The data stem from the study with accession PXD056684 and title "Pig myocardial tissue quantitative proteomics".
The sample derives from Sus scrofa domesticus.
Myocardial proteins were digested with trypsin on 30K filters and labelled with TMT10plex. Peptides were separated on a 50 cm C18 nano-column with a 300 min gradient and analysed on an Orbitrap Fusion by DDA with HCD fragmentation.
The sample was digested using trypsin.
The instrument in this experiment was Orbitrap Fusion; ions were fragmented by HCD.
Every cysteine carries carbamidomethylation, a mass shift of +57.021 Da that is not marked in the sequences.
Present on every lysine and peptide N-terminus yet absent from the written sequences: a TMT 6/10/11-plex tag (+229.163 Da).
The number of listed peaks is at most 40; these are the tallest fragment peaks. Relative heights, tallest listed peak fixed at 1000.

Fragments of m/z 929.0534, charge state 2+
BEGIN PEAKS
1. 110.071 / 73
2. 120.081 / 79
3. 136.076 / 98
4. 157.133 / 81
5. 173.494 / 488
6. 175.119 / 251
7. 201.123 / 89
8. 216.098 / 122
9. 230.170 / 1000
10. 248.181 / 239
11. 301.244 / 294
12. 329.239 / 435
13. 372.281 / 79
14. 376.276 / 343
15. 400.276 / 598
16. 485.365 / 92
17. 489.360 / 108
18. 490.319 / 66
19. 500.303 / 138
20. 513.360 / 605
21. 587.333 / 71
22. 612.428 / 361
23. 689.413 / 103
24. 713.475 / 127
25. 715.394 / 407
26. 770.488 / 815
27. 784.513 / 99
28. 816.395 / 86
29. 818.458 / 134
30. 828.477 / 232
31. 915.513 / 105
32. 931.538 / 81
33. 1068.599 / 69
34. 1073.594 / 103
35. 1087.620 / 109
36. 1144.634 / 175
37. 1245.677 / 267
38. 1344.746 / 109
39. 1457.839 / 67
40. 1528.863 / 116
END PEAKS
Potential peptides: {"VALVTASTDGIGLAIAR": 0.99}
Elemental formula: C79[13C]4H146N21[15N]O25; Calculated monoisotopic mass: 1856.0934 Da; Precursor mass error: -0.6 ppm; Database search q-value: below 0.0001
Matched peaks: 175.119 = y1, 201.123 = VT internal, 230.170 = cleaved tag, 301.244 = a1, 329.239 = b1, 372.281 = a2, 400.276 = b2, 485.365 = a3, 513.360 = b3, 612.428 = b4, 713.475 = b5, 770.488 = y8, 784.513 = b6, 1073.594 = y11, 1087.620 = b9, 1144.634 = b10, 1245.677 = y13, 1344.746 = y14, 1457.839 = y15, 1528.863 = y16
Looks chimeric with: AAQSQLSQGDLVVAIDGVNTDTMTHLEAQNK, charge 4, m/z 928.99; its peaks: 376.276 = y1, 490.319 = y2, 500.303 = b3, 587.333 = b4, 689.413 = y4, 715.394 = b5, 818.458 = y5, 828.477 = b6, 915.513 = b7, 931.538 = y6, 1068.599 = y7